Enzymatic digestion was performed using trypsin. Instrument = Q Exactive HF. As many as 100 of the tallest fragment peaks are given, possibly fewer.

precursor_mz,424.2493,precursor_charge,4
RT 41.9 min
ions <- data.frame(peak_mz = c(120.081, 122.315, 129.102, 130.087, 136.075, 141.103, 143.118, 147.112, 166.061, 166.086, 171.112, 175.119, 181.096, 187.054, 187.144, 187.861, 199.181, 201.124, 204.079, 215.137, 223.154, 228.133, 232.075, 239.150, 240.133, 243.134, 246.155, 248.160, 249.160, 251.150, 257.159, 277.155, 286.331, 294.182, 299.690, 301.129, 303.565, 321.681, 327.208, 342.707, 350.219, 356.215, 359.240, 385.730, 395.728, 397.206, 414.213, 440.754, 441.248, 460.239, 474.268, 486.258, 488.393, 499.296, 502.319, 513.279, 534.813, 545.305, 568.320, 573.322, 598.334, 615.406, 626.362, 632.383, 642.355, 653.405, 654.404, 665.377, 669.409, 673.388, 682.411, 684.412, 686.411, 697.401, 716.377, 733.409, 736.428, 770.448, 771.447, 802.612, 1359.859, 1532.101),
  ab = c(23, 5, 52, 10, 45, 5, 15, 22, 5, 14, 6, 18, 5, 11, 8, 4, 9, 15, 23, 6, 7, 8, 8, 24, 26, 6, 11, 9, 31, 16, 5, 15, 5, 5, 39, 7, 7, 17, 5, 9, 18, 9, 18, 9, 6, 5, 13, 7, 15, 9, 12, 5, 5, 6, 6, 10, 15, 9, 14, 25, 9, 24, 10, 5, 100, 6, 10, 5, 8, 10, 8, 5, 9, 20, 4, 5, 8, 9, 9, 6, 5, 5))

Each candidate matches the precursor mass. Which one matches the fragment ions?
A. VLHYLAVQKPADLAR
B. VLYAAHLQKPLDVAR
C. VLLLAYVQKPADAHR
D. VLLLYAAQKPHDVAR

It is A, VLHYLAVQKPADLAR.

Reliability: 0.99
Labelled peaks: 642.36 y6, 136.08 immonium Y, 697.40 b6, 359.24 y3, 350.22 b3, 175.12 y1, 321.68 y6^2, 534.81 y10^2, 441.25 y8-17^2, 414.21 int LHY, 474.27 y4, 246.16 y2, 513.28 b4, 626.36 b5, 385.73 y7^2, 770.45 y7, 545.31 y5, 669.41 a6, 440.75 y8-18^2, 499.30 y9^2, 397.21 int PADL